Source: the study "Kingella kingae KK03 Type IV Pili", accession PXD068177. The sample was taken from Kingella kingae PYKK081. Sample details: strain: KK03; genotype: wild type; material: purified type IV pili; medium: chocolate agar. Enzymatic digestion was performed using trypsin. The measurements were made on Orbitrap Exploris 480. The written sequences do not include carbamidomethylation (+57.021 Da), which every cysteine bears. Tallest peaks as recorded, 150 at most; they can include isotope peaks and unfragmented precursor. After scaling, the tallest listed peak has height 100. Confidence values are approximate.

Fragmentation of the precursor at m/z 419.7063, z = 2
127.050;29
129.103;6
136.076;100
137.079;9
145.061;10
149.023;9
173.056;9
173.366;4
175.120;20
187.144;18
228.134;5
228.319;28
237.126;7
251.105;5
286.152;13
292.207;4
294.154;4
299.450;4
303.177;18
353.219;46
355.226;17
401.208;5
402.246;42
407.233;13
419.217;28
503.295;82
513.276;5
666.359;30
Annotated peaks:
* 175.12 = y1
* 303.18 = y2
* 402.25 = y3
* 503.30 = y4
* 666.36 = y5
* 173.06 = b2
* 286.15 = y2-NH3
* 145.06 = a2
* 228.13 = int(VQ)
* 136.08 = Y immonium
* 137.08 = Y immonium isotope
Candidates, best first: {"GDYTVQR": 0.99}
Molecular formula: C35H55N11O13
Monoisotopic mass: 837.3981 Da
Precursor mass error: -0.0 ppm
Cleavages seen: 5 of 6
Protein: Cyclolysin (cya, A0AAX2J0F3)
Neutral mass: 837.398 Da
Stretches of unproven order: G1-D2